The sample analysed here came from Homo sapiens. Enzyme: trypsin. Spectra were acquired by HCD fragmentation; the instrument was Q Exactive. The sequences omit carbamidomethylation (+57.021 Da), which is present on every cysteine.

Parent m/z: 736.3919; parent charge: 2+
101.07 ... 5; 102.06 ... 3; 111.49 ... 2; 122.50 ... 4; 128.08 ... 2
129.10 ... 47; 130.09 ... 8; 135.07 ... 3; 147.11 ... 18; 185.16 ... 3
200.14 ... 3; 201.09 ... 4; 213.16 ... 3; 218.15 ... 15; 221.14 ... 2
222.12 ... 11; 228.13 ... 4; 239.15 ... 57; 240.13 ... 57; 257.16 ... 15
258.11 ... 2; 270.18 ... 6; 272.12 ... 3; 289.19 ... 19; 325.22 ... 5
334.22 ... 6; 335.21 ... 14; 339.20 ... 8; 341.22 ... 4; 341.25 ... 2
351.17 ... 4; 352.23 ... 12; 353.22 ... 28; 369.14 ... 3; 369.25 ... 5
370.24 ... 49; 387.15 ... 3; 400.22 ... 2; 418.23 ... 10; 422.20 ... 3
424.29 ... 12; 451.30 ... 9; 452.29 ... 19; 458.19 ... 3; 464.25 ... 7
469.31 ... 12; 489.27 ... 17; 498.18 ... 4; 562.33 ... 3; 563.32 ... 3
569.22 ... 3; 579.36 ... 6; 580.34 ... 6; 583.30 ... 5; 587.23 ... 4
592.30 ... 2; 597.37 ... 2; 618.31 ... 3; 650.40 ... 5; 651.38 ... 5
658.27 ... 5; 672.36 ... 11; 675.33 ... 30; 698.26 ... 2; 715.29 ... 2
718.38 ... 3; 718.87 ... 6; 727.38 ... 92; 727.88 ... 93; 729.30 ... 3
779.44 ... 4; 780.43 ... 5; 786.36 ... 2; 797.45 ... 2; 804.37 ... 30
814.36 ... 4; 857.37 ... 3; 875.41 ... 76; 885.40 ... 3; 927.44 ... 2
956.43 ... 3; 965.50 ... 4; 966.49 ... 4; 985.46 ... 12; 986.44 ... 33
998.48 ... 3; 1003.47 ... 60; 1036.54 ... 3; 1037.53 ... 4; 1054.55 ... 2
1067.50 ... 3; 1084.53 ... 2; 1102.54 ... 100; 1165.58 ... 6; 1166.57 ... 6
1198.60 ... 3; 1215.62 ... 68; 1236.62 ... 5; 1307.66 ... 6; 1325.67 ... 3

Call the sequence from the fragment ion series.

Precursor m/z 736.3919, charge 2+, neutral mass 1470.769 Da.

y series, C-terminal end first, starting from the mass of water plus a proton (19.018):
y1 147.11: +128.09 = K
y2 218.15: +71.04 = A
y3 289.19: +71.04 = A
y4 418.23: +129.04 = E
y5 489.27: +71.04 = A
y6 618.31: +129.04 = E
y7 675.33: +57.02 = G
y8 804.37: +129.04 = E
y9 875.41: +71.04 = A
y10 1003.47: +128.06 = Q
y11 1102.54: +99.07 = V
y12 1215.62: +113.08 = L/I
From the end of the y ladder to the whole peptide (MH+): 256.16 = possibly K + Q (order not shown)

Beginning at a proton (1.007), read the b ions from the N-terminus:
b2 257.16: +256.15 = possibly K + Q (order not shown)
b3 370.24: +113.08 = L/I
b4 469.31: +99.07 = V
b5 597.37: +128.06 = Q
b7 797.45: +200.08 = possibly A + E (order not shown)
b? 1054.55: +257.10 = possibly A + W, or C(+57.02) + P, or E + Q (order not shown)
b? 1325.67: +271.12 = possibly D + R (order not shown)
From the last b ion to the whole peptide (MH+, less water): 128.10 = K

So far the sequence reads [256.15]LVQAEGEAEAAK, with masses in place of the unread parts. Read L as L or I.

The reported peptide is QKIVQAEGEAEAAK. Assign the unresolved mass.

- QK: calculated 256.154, observed 256.15
Peptide mass: 1470.768 Da (calculated).

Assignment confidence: very high
Annotated peaks:
mz,ion
101.07,a(1)
102.06,imm E
129.10,y(1)-18
130.09,y(1)-17
147.11,y(1)
185.16,int(IV-28)
200.14,y(2)-18
201.09,int(AE)
213.16,int(IV)
218.15,y(2)
228.13,int(VQ)
239.15,b(2)-18
240.13,b(2)-17
257.16,b(2)
258.11,int(AEG)
272.12,int(AEA)
289.19,y(3)
341.22,int(IVQ)
341.25,int(KIV)
352.23,b(3)-18
353.22,b(3)-17
370.24,b(3)
387.15,int(AEGE)
400.22,y(4)-18
418.23,y(4)
451.30,b(4)-18
452.29,b(4)-17
469.31,b(4)
489.27,y(5)
579.36,b(5)-18
580.34,b(5)-17
583.30,b(11)-18(2+)
592.30,b(11)(2+)
597.37,b(5)
618.31,y(6)
650.40,b(6)-18
651.38,b(6)-17
672.36,y(13)(2+)
675.33,y(7)
727.38,p-18(2+)
727.88,p-17(2+)
779.44,b(7)-18
780.43,b(7)-17
786.36,y(8)-18
797.45,b(7)
804.37,y(8)
875.41,y(9)
965.50,b(9)-18
966.49,b(9)-17
985.46,y(10)-18
986.44,y(10)-17
1003.47,y(10)
1036.54,b(10)-18
1037.53,b(10)-17
1054.55,b(10)
1084.53,y(11)-18
1102.54,y(11)
1165.58,b(11)-18
1166.57,b(11)-17
1198.60,y(12)-17
1215.62,y(12)
1236.62,b(12)-18
1307.66,b(13)-18
1325.67,b(13)